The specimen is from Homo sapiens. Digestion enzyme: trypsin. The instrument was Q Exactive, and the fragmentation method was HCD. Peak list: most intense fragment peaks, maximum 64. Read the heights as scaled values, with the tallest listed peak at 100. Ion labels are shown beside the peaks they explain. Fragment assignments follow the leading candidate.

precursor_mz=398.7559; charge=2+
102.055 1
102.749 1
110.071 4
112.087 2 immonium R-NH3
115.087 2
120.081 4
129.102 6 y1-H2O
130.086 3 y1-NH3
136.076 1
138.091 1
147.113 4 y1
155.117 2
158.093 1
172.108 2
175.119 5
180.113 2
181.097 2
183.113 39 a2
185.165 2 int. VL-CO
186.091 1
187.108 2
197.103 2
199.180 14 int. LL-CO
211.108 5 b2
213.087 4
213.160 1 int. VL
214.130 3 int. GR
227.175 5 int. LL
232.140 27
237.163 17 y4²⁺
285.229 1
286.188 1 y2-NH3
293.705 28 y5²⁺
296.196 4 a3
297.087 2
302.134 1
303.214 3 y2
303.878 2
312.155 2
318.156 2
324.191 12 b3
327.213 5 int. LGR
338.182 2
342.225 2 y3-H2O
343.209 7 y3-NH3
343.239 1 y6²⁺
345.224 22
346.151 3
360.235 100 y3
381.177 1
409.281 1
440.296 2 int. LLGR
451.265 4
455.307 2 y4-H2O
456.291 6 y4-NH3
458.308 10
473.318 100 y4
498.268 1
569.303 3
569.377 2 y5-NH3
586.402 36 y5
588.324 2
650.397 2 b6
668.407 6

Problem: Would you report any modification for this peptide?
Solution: Yes, it is modified: cyclisation to pyroglutamate on the N-terminus.

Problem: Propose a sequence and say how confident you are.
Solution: (pyro)-QVLLGRK (prob. 0.99)

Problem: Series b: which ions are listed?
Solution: b2, b3 and b6.

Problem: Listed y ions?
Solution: y1, y2, y3, y4, y5 and y6.

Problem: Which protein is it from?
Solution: Large ribosomal subunit protein uL13 (RPL13A, P40429), residues 26 to 32.

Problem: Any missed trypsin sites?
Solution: Missed cleavage count: 1; located after R6.